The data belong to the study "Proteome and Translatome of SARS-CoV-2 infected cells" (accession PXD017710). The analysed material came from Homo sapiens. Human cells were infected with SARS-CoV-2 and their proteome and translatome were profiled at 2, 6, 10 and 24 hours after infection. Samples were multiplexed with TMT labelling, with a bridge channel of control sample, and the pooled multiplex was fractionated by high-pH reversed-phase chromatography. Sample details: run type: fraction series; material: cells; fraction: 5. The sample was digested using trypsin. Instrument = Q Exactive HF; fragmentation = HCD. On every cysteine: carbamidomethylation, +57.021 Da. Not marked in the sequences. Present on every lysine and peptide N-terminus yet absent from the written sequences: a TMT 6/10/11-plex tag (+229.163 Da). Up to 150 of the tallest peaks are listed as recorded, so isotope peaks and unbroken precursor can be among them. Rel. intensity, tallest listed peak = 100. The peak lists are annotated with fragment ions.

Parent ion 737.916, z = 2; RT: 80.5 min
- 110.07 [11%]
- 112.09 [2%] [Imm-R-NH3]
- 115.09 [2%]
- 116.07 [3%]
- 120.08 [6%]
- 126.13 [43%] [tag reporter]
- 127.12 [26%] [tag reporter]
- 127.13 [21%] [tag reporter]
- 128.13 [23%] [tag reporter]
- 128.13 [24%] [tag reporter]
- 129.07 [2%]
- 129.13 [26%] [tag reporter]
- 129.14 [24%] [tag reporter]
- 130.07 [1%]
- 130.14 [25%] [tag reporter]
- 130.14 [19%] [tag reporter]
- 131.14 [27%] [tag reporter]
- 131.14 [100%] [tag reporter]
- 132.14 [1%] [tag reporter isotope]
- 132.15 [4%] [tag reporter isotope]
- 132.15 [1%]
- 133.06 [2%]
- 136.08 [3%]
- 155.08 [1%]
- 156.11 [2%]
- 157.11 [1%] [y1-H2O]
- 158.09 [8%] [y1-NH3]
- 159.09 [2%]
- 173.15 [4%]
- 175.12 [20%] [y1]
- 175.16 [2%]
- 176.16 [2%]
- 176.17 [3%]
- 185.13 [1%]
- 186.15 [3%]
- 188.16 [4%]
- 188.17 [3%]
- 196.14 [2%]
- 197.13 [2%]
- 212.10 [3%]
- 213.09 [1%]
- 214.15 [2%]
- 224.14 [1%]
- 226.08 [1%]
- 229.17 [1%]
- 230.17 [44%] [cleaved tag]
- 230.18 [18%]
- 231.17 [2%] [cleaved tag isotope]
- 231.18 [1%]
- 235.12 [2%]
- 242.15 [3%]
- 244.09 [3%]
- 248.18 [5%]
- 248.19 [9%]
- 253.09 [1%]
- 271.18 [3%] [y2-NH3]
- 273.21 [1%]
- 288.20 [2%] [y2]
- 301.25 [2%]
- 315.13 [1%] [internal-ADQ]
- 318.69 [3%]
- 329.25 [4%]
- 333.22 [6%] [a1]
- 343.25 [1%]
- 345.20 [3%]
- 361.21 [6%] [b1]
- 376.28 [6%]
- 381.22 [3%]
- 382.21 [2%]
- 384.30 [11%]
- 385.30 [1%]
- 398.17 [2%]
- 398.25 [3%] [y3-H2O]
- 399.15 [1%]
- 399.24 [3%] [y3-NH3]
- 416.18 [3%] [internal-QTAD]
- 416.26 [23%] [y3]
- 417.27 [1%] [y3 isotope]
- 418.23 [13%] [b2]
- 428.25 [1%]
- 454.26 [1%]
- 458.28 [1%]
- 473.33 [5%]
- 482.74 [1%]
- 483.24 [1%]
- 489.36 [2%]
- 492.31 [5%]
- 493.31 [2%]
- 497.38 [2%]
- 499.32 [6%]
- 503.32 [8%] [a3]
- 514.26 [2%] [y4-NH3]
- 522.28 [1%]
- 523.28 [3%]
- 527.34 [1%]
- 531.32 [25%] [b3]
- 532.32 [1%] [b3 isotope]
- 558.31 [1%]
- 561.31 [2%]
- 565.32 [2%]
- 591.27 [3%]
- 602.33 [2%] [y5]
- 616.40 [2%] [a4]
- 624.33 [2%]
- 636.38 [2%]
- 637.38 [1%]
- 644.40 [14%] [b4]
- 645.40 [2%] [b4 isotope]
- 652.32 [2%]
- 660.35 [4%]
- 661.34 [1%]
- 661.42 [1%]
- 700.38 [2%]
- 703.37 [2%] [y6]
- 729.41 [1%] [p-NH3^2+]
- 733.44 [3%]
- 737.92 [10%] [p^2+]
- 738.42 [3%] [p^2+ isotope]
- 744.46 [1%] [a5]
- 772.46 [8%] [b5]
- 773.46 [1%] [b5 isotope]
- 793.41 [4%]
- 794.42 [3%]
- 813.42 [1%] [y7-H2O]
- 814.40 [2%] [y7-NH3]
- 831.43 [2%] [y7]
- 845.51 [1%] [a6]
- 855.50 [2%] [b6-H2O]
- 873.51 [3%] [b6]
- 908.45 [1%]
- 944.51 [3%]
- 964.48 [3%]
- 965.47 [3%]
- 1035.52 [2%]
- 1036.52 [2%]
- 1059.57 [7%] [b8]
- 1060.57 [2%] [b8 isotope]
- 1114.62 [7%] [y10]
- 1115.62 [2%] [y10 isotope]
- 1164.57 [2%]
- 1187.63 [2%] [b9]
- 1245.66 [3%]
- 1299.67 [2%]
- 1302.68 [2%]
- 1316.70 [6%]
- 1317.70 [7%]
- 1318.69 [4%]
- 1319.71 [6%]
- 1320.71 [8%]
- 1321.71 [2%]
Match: MGLIQTADQLR, 99%
Mods: only the fixed ones
Intensity explained: 69%
Cleavages seen: 9 of 10
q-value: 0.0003
Protein: Tyrosine-protein phosphatase non-receptor type 1 (PTPN1, P18031)
Position in protein: 258-268
Taxon: Homo sapiens
Order not shown by the fragments: A7-D8